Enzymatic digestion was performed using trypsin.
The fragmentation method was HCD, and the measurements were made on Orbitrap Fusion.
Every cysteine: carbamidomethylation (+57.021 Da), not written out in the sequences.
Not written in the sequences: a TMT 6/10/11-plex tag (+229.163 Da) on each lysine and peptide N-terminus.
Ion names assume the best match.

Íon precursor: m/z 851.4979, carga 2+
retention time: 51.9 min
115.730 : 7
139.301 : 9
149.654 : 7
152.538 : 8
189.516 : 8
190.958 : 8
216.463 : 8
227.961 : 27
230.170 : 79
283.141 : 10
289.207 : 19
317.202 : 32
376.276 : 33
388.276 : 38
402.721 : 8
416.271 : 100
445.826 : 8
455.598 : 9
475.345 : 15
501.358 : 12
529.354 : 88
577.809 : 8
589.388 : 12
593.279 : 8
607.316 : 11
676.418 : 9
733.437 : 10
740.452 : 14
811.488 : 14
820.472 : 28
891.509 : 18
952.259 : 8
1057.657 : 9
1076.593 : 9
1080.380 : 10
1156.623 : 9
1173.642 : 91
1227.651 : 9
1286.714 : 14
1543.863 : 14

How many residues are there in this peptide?
13 residues long.

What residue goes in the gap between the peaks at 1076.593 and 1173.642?
Here the gap is 97.049, a match for proline (P) with its residue mass of 97.053.

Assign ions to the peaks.
y1 +K (376.276), y2 +V (475.345), y3 +N (589.388), y4 +S (676.418), y5 +G (733.437), y6 +S (820.472), y7 +A (891.509), y9 +NA (1076.593), y10 +P (1173.642), b1 +S (317.202), b2 +V (416.271), b3 +L (529.354), b5 +PN (740.452), b6 +A (811.488), b11 (1227.651), y10-NH3 (1156.623), a1 (289.207), a2 (388.276), a3 (501.358), PNA internal (283.141), whole tag (230.170)

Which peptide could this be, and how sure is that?
1) SVLPNAASGSNVK, 0.99

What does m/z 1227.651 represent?
The peak at m/z 1227.651 is the ion b11, which here means the first 11 residues (SVLPNAASGSN), charge 1+.

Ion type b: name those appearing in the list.
b1, b2, b3, b5, b6 and b11.

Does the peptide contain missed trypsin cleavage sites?
There are none.